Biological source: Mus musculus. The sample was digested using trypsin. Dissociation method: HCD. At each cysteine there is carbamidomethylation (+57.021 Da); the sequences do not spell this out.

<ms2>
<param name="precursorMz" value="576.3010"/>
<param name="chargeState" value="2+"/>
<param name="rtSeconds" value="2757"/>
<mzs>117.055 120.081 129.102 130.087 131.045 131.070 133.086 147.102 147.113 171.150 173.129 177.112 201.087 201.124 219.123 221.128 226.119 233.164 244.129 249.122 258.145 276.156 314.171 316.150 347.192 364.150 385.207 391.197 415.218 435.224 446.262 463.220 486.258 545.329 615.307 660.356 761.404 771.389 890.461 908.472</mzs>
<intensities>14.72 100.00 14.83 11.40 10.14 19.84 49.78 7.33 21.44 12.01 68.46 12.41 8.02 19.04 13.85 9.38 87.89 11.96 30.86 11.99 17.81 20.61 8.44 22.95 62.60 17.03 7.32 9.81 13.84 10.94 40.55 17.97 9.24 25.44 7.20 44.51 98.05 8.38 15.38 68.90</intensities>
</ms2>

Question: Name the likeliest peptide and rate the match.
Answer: {"[Carbamyl]-SLFTDVVAEK": "90%"}

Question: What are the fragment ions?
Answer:
m/z 120.081: F immonium
m/z 129.102: y1-H2O
m/z 130.087: y1-NH3
m/z 131.045: b1
m/z 147.113: y1
m/z 201.087: internal-AE
m/z 221.128: internal-FT-CO
m/z 226.119: b2-H2O
m/z 244.129: b2
m/z 249.122: internal-FT
m/z 258.145: y2-H2O
m/z 276.156: y2
m/z 314.171: internal-DVV
m/z 316.150: internal-TDV
m/z 347.192: y3
m/z 364.150: internal-FTD
m/z 385.207: internal-DVVA
m/z 391.197: b3
m/z 415.218: internal-TDVV
m/z 446.262: y4
m/z 463.220: internal-FTDV
m/z 545.329: y5
m/z 660.356: y6
m/z 761.404: y7
m/z 890.461: y8-H2O
m/z 908.472: y8

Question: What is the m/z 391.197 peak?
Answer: At m/z 391.197: b3, corresponding to the first 3 residues (SLF), charge 1+.

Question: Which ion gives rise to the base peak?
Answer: Peak at m/z 120.081, assigned F immonium: the immonium ion of phenylalanine.